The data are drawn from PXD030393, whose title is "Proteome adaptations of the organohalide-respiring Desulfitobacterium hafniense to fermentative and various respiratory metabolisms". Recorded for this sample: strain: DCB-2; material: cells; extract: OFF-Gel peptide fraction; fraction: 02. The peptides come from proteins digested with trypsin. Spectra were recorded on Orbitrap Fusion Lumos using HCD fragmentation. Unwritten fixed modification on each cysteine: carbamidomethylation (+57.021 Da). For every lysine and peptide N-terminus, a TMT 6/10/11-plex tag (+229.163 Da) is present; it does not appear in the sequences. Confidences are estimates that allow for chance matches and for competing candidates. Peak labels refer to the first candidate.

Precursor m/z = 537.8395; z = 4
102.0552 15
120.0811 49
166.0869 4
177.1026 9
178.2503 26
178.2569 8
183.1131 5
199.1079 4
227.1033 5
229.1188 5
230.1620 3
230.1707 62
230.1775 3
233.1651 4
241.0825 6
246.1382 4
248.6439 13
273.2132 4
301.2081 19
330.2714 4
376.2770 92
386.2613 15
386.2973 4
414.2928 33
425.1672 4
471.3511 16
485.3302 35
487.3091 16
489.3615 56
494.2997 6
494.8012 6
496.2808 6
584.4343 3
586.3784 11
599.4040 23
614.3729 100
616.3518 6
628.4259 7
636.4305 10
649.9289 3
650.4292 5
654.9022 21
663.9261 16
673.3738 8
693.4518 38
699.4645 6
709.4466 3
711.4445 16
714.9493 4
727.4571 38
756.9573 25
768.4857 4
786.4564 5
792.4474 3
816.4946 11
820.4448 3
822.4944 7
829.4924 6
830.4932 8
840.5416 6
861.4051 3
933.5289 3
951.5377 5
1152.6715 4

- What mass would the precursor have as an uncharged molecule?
  In daltons, 2147.329, from (m/z − 1.00728) × 4.

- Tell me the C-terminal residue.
  Lysine (K).

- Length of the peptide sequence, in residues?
  13 amino acid residues.

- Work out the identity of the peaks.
  102.0552 is imm E; 120.0811 is imm F; 230.1707 is tag ion; 273.2132 is a1; 301.2081 is b1; 376.2770 is y1; 386.2973 is a2; 414.2928 is b2; 471.3511 is y2-H2O; 485.3302 is b3; 487.3091 is int. KE; 489.3615 is y2; 584.4343 is int. ILK; 586.3784 is a4; 599.4040 is b7++; 614.3729 is b4; 616.3518 is int. KEE; 636.4305 is y3; 654.9022 is y7++; 663.9261 is b8++; 673.3738 is int. KEEG; 693.4518 is y4; 699.4645 is a5; 709.4466 is b5-H2O; 711.4445 is y8++; 727.4571 is b5; 756.9573 is b10++; 822.4944 is y5; 830.4932 is b11++; 840.5416 is b6; 933.5289 is y6-H2O; 951.5377 is y6

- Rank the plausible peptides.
  AIAEILKEEGFIK (99%)

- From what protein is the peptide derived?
  Small ribosomal subunit protein uS8 (rpsH, B8G1Y0), residues 35 to 47.